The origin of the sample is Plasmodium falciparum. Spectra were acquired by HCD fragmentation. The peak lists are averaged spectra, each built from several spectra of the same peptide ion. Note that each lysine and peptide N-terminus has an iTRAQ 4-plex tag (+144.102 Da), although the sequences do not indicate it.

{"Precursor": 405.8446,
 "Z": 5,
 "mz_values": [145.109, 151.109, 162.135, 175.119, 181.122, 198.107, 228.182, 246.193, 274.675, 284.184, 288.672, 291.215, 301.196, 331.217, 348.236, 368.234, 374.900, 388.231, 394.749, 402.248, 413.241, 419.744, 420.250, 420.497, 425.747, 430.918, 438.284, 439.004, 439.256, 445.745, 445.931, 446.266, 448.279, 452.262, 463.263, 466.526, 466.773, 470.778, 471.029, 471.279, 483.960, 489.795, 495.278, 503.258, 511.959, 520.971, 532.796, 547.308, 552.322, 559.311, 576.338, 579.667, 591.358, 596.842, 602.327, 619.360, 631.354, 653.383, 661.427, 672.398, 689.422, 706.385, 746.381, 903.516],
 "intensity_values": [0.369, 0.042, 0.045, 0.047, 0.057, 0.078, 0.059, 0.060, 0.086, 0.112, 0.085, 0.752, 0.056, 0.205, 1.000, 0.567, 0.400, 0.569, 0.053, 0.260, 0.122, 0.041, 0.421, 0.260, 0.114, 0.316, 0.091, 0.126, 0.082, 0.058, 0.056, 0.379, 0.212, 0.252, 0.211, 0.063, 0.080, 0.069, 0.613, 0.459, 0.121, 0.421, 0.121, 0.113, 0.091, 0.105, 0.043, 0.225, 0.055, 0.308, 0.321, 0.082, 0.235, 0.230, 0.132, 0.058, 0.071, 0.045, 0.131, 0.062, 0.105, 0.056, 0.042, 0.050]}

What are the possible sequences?
RFQIVDKDKDGK
Confidence: confident, 99%

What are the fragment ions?
145.11  intact tag
151.11  b1^2+
288.67  b3^2+
291.22  y1
348.24  y2
368.23  y4^2+
374.90  y6^3+
388.23  int DK
394.75  b5^2+
413.24  y7^3+
425.75  y5^2+
430.92  b8^3+
446.27  y8^3+
448.28  b2
452.26  b6^2+
463.26  y3
483.96  y9^3+
503.26  int DKD
559.31  b3-17
576.34  b3
602.33  int VDKD
619.36  y7^2+
661.43  a4
672.40  b4-17
689.42  b4
903.52  b6

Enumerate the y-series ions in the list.
y1, y2, y3, y4, y5, y6, y7, y8 and y9.

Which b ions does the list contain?
b1, b2, b3, b4, b5, b6 and b8.

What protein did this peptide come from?
Endoplasmic reticulum-resident calcium binding protein (ERC, Q8IIR7), residues 143 to 154.

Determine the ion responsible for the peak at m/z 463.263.
m/z 463.263 is identified as y3, representing the last 3 residues (DGK), charge 1+.